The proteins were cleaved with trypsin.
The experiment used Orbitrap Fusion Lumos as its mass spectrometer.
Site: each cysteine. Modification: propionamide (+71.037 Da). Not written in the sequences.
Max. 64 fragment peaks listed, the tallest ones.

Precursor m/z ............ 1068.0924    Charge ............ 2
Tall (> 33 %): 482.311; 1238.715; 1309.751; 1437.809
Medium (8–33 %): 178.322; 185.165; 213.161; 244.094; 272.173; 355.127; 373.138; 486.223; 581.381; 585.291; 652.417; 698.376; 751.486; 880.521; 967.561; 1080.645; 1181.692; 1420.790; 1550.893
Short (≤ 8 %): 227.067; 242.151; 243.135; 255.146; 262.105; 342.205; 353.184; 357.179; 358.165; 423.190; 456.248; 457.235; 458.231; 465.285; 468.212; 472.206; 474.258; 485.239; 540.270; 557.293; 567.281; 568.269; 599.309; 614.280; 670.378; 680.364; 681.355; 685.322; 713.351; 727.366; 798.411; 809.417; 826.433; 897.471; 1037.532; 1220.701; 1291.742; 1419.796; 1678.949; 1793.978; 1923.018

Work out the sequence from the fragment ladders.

Taking the precursor at m/z 1068.0924 with its charge of 2+, we get a neutral mass of 2134.170 Da.

y series from the C-terminal end, starting value H2O + H+ (19.018):
y2 272.173: +253.155 = maybe P + R; order not shown
y4 482.311: +210.138 = maybe L/I + P; order not shown
y5 581.381: +99.070 = V
y6 652.417: +71.036 = A
y7 751.486: +99.069 = V
y8 880.521: +129.035 = E
y9 967.561: +87.040 = S
y10 1080.645: +113.084 = L/I
y11 1181.692: +101.047 = T
y12 1238.715: +57.023 = G
y13 1309.751: +71.036 = A
y14 1437.809: +128.058 = Q
y15 1550.893: +113.084 = L/I
y16 1678.949: +128.056 = Q
y17 1793.978: +115.029 = D
y18 1923.018: +129.040 = E
Gap between the last y ion and the whole peptide (MH+): 212.16 = maybe L/I + V; order not shown

b series from the N-terminal end, starting value H+ (1.007):
b2 213.161: +212.154 = maybe L/I + V; order not shown
b3 342.205: +129.044 = E
b4 457.235: +115.030 = D
b5 585.291: +128.056 = Q
b6 698.376: +113.085 = L/I
b7 826.433: +128.057 = Q
b8 897.471: +71.038 = A

The steps fix (212.154 Da)EDQLQAGTLSEVAV(210.138 Da)(253.155 Da), where a mass stands for residues that they leave open. L is written for L/I.

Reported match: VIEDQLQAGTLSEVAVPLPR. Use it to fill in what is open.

212.154: VI, 212.152 by calculation
210.138: PL, 210.137 by calculation
253.155: PR, 253.154 by calculation
The whole peptide comes to 2134.163 Da, against 2134.170 measured.

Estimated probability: 99%
Identified fragments: 272.173 = y2+, 482.311 = y4+, 581.381 = y5+, 652.417 = y6+, 751.486 = y7+, 880.521 = y8+, 967.561 = y9+, 1080.645 = y10+, 1181.692 = y11+, 1238.715 = y12+, 1309.751 = y13+, 1437.809 = y14+, 1550.893 = y15+, 1678.949 = y16+, 1793.978 = y17+, 1923.018 = y18+, 213.161 = b2+, 342.205 = b3+, 457.235 = b4+, 585.291 = b5+, 698.376 = b6+, 826.433 = b7+, 897.471 = b8+, 255.146 = y2-NH3+, 465.285 = y4-NH3+, 1220.701 = y12-H2O+, 1291.742 = y13-H2O+, 1419.796 = y14-H2O+, 1420.790 = y14-NH3+, 567.281 = b5-H2O+, 568.269 = b5-NH3+, 680.364 = b6-H2O+, 1037.532 = b10-H2O+, 185.165 = a2+, 557.293 = a5+, 670.378 = a6+, 242.151 = int. QL, 243.135 = int. IE, 244.094 = int. DQ, 355.127 = int. EDQ-H2O, 357.179 = int. DQL, 373.138 = int. EDQ, 485.239 = int. DQLQ, 486.223 = int. IEDQ